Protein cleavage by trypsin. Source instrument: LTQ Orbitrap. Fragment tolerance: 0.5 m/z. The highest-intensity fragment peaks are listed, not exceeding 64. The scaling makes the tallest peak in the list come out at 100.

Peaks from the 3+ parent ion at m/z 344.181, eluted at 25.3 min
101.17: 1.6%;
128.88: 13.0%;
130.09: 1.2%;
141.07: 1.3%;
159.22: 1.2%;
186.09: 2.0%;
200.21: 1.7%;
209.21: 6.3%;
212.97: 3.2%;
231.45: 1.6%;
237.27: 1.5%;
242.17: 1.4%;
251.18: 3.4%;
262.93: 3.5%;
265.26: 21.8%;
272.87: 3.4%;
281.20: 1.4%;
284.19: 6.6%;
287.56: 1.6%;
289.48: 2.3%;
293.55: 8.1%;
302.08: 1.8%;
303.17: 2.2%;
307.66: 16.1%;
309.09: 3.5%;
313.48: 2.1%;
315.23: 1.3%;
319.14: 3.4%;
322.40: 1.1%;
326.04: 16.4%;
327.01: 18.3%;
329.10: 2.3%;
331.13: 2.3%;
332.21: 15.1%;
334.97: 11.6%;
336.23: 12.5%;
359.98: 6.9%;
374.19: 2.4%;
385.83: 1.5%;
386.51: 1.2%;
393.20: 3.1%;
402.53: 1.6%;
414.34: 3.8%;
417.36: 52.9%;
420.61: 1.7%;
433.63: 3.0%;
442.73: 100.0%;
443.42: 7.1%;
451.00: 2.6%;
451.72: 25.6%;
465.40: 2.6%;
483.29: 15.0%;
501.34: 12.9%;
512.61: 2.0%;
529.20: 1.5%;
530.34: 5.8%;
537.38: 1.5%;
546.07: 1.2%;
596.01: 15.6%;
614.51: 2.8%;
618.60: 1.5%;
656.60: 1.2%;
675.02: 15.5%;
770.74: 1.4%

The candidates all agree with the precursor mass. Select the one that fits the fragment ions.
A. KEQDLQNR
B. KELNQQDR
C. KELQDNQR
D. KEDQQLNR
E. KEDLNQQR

Select A (KEQDLQNR).

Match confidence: probable
Peak annotations: 417.36 [y3], 209.21 [y3^2+], 530.34 [y4], 451.72 [y7^2+], 501.34 [b4], 251.18 [b4^2+], 614.51 [b5], 307.66 [b5^2+], 442.73 [y7-H2O^2+], 483.29 [b4-H2O]